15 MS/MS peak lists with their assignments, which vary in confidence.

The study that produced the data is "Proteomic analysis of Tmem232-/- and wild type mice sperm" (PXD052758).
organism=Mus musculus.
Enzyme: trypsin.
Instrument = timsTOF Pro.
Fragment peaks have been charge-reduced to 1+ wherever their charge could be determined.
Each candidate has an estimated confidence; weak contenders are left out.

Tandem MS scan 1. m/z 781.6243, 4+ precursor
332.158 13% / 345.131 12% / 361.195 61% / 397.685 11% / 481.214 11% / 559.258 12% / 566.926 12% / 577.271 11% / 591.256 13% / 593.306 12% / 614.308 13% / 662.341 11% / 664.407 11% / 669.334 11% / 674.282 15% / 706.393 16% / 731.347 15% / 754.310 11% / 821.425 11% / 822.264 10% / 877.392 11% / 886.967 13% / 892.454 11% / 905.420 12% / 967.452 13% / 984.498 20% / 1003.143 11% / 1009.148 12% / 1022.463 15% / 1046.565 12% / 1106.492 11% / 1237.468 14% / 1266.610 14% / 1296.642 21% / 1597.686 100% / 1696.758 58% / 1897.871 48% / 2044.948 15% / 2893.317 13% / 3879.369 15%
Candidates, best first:
1. VIQN(+0.98)HLNYPFSIVSYADHFYHTDWR 0.70
2. VIQ(+0.98)NHLNYPFSIVSYADHFYHTDWR 0.20
Fragment matches under the best match: int. PFS = 332.158, y2 = 361.195, y4-H2O = 559.258, y4 = 577.271, b5 = 593.306, b10^2 = 614.308, b6 = 706.393, y6 = 877.392, y14^2 = 905.420, y16^2 = 1022.463, b11-H2O = 1296.642, y12 = 1597.686, y13 = 1696.758, y23-H2O = 2893.317

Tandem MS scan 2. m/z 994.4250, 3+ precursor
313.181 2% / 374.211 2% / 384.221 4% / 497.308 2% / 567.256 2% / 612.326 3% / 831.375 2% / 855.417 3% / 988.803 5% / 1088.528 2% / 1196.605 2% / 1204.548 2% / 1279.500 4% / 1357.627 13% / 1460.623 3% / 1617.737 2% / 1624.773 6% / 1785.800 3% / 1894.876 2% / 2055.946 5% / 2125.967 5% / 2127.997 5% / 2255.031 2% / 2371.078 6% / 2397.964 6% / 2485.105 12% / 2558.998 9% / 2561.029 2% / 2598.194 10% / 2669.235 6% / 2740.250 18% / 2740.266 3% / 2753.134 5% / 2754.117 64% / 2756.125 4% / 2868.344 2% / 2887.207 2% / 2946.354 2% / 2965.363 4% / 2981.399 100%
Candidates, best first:
1. LNPVC(+57.02)GDDGQTYSNPC(+57.02)MLC(+57.02)HENLMR 0.60
Fragment matches: b5-NH3 = 567.256, y21^2 = 1279.500, y11 = 1460.623, y20 = 2397.964, y23 = 2754.117

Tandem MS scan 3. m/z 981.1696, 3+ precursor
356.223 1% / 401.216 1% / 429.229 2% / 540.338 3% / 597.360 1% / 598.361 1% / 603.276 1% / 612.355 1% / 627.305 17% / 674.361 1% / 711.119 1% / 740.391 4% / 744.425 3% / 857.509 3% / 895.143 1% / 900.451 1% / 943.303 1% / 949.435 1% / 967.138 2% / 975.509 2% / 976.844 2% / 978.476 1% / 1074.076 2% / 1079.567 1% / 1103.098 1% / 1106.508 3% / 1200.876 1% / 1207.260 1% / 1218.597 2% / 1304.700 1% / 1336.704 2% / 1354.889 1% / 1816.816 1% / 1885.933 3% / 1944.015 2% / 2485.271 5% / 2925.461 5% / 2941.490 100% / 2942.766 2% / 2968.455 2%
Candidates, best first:
1. EEVVTIDTWMQGLLKPTC(+57.02)LYGQLPK plus a sodium ion in place of a proton (+21.982 Da), site not determined 0.40
Fragment matches: y23^3 = 895.143, parent-NH3^3 = 975.509, y9 = 1079.567, y11 = 1304.700, y21 = 2485.271, parent = 2941.490

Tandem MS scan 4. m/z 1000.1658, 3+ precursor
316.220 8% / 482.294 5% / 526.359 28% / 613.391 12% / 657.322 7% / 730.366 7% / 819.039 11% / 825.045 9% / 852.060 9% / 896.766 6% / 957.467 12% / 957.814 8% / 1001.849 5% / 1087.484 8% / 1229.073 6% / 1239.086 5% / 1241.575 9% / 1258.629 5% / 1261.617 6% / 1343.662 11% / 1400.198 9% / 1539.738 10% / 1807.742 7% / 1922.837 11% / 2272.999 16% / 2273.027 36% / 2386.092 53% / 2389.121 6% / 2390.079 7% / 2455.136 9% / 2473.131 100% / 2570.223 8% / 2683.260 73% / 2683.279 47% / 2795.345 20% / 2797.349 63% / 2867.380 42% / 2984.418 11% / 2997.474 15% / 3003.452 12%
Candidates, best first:
1. LYAESYERDPSGHDQEPQAVLSPLIAI 0.85
Formula: C133H204N34O45
Calculated mass: 2997.4720 Da
Intensity explained: 49%
Fragment matches: y3 = 316.220, y5 = 526.359, y6 = 613.391, b19^2 = 1087.484, y23^2 = 1261.617, b20 = 2272.999, b21 = 2386.092, b22-H2O = 2455.136, b22 = 2473.131, b23 = 2570.223, b24 = 2683.260, b26 = 2867.380

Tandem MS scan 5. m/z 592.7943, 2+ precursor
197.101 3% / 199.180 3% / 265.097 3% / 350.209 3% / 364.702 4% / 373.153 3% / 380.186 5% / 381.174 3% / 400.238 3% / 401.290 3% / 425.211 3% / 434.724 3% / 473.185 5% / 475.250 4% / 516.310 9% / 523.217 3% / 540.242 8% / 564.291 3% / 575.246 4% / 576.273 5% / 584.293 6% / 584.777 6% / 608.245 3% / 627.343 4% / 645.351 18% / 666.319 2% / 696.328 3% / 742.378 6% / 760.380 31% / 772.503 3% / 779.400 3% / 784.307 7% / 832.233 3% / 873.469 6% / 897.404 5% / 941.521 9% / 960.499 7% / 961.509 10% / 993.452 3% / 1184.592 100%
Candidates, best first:
1. QNS(-18.01)LDEDLIR 0.35
Fragment matches: y3 = 401.290, b4 = 425.211, int. LDED = 473.185, y4 = 516.310, b5-NH3 = 523.217, b5 = 540.242, parent-NH3^2 = 584.293, y5-H2O = 627.343, y5 = 645.351, y6-H2O = 742.378, y6 = 760.380, b7 = 784.307, y7 = 873.469, b8 = 897.404, b9-NH3 = 993.452, parent = 1184.592

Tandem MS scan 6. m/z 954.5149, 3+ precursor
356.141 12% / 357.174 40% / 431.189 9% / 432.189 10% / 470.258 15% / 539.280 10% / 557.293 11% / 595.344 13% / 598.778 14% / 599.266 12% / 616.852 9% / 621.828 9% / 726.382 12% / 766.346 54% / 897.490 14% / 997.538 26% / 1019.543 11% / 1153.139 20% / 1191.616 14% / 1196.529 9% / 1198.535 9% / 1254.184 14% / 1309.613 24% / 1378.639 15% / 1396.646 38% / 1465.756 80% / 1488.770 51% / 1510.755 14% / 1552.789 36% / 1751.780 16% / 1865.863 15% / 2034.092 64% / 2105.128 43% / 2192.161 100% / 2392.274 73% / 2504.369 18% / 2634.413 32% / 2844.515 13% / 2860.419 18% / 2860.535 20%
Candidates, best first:
1. VQELSLSAPLTVLPTVTC(+57.02)EDTIAILR and a sodium ion in place of a proton (+21.982 Da), position not fixed by the fragments 0.40
Fragment matches: b3 = 357.174, b4 = 470.258, b5-H2O = 539.280, b5 = 557.293, y10-NH3^2 = 598.778, y13 = 1510.755, y18 = 2034.092, y19 = 2105.128, y20 = 2192.161, y22 = 2392.274, y24 = 2634.413

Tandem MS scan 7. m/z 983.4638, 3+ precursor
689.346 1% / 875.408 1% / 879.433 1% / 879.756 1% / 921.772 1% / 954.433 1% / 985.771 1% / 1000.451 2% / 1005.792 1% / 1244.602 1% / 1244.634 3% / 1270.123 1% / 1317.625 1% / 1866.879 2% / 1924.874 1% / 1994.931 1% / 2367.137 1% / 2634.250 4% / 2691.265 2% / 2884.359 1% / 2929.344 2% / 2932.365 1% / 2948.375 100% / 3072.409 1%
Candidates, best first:
1. GEAGPP(+15.99)GPAGFAGPPGADGQP(+15.99)GAKGEP(+15.99)GDTGVK 0.30
Fragment matches: y7 = 689.346, y9 = 875.408, b11 = 954.433, y13 = 1244.602, y29^2 = 1317.625, y20 = 1866.879, y22 = 1994.931, y26 = 2367.137, y29 = 2634.250, y30 = 2691.265, parent = 2948.375

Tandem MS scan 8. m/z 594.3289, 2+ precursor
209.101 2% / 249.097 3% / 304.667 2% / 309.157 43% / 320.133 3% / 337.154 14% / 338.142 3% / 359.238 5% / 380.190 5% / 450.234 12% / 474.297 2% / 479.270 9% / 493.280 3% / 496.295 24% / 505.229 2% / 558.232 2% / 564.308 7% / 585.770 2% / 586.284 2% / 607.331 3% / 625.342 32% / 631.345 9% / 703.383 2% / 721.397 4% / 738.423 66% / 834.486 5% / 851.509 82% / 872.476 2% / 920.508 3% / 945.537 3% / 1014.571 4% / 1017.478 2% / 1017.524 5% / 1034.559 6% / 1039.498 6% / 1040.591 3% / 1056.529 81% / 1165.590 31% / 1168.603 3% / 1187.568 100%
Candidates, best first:
1. (+26.02)-FYLLEHAIR 0.70
Fragment matches: int. HA = 209.101, a2 = 309.157, b2 = 337.154, y3 = 359.238, int. LEH = 380.190, b3 = 450.234, y4-NH3 = 479.270, y4 = 496.295, y5-H2O = 607.331, y5 = 625.342, y6-NH3 = 721.397, y6 = 738.423, y7-NH3 = 834.486, y7 = 851.509, y8 = 1014.571

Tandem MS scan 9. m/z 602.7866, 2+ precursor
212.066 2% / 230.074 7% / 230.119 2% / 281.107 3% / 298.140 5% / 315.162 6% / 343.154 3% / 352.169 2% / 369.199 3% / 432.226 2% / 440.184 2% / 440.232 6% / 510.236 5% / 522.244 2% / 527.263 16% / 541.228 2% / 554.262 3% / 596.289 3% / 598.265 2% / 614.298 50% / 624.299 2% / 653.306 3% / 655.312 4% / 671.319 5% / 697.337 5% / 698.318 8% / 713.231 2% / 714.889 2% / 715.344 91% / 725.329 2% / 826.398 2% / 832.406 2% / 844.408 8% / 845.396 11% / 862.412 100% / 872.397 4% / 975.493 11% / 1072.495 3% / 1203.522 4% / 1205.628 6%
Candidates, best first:
1. N(+0.98)NLFTSSAGHR 0.70
2. NN(+0.98)LFTSSAGHR 0.30
Fragment matches under the best match: b2-H2O = 212.066, b2 = 230.074, a3 = 315.162, b3 = 343.154, y3-NH3 = 352.169, y3 = 369.199, y4 = 440.232, y5-NH3 = 510.236, y5 = 527.263, y6-H2O = 596.289, y6 = 614.298, y7-H2O = 697.337, y7-NH3 = 698.318, y7 = 715.344, y8-H2O = 844.408, y8-NH3 = 845.396, y8 = 862.412, y9 = 975.493, y10-NH3 = 1072.495

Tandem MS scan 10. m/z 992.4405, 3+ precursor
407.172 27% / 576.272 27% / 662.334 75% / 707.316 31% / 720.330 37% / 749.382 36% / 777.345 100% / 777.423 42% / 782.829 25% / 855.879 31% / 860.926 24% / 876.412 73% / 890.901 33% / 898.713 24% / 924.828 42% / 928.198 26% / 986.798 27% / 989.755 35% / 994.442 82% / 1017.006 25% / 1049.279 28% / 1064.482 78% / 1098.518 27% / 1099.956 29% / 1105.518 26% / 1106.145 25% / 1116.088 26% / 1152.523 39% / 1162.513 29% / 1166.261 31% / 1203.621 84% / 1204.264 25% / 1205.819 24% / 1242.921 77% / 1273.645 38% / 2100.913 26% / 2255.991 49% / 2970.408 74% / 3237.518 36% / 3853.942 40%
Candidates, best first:
1. FSHDADPEVSYNSIFAMGMVGSGTNN(+0.98)AR 0.45
2. FSHDADPEVSYNSIFAMGMVGSGTN(+0.98)NAR 0.40
Fragment matches under the best match: int. FAMG = 407.172, y5 = 576.272, y14^2 = 707.316, y7 = 720.330, y8 = 777.345, y17-NH3^2 = 855.879, y9 = 876.412, b16^2 = 890.901, y11 = 1064.482, b21 = 2255.991

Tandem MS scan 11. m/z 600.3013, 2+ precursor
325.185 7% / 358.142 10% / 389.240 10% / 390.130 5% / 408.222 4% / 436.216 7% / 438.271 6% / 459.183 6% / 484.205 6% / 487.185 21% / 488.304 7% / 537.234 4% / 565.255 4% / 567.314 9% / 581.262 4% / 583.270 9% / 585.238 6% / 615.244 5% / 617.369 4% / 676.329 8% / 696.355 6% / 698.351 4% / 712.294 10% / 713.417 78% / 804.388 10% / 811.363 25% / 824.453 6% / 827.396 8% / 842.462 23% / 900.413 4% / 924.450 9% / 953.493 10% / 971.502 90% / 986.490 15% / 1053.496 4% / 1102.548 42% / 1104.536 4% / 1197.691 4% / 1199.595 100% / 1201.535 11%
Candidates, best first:
1. PMEEPQVIEK 0.99
Formula: C52H86N12O18S
Calculated mass: 1198.5904 Da
Intensity explained: 79%
Fragment matches: int. PQV = 325.185, b3 = 358.142, y3 = 389.240, int. MEE = 390.130, int. PQVI = 438.271, int. EEPQ = 484.205, b4 = 487.185, y4 = 488.304, int. PQVIE = 567.314, b6 = 712.294, y6 = 713.417, b7 = 811.363, y7-H2O = 824.453, y7 = 842.462, b8 = 924.450, y8-H2O = 953.493, y8 = 971.502, b9 = 1053.496, y9 = 1102.548, parent = 1199.595

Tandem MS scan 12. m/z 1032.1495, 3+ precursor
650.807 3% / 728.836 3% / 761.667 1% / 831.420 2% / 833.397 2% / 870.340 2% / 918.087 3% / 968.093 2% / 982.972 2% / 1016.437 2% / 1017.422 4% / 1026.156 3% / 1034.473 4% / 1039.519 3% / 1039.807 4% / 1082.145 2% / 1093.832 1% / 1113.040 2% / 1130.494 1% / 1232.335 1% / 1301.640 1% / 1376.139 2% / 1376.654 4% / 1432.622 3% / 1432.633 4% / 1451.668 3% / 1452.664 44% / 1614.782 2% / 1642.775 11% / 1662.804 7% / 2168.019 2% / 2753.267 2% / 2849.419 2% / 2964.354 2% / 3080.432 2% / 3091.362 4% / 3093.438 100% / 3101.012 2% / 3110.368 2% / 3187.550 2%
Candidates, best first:
1. ENVPEDSRPSTGYPLPPQIFN(+0.98)EC(+57.02)QYR 0.60
2. ENVPEDSRPSTGYPLPPQIFNEC(+57.02)Q(+0.98)YR 0.25
Fragment matches under the best match: y6 = 870.340, b18^2 = 982.972, y7 = 1017.422, parent-H2O^3 = 1026.156, b19^2 = 1039.519, b20^2 = 1113.040, y8 = 1130.494, y23^2 = 1376.654, b13 = 1432.633, b25-H2O^2 = 1451.668, y11 = 1452.664, a15 = 1614.782, b15 = 1642.775, y13 = 1662.804, y18 = 2168.019

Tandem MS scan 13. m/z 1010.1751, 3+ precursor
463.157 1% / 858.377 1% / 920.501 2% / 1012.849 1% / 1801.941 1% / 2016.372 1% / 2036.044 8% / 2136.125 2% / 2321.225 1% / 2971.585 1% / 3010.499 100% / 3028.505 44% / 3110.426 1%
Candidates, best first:
1. W(+15.99)YDVQSVVPHPGSRPDSLEDDLILFK 0.35
Fragment matches: b3-H2O = 463.157, y16 = 1801.941, y18 = 2036.044, y21 = 2321.225, parent = 3028.505

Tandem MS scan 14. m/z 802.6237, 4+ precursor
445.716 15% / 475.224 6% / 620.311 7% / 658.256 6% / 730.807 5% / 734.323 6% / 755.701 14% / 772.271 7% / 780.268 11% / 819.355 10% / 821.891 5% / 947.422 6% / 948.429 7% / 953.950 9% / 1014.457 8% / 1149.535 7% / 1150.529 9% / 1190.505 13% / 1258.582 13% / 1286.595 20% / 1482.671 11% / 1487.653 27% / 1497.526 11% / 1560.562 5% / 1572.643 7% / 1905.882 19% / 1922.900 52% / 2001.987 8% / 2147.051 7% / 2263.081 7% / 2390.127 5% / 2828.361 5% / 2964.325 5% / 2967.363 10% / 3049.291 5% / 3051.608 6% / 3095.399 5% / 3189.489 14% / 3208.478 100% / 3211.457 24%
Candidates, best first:
1. LMHSHAGVGMAGHP(+15.99)GLSQ(-17.03)HLQDGAGGTEGEGGR 0.40
Fragment matches: b9^2 = 445.716, y5 = 475.224, y9 = 819.355, y11 = 947.422, b12 = 1149.535, b23-H2O^2 = 1150.529, y13 = 1190.505, b13 = 1286.595

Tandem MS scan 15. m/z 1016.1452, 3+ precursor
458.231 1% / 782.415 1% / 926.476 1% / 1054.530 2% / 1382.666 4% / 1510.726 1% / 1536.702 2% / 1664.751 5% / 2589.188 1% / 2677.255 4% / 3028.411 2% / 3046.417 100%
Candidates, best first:
1. GEAGAPGVKGESGSPGEN(+0.98)GSPGPMGPRGLPGER 0.35
Fragment matches: y4 = 458.231, b29 = 2589.188, parent = 3046.417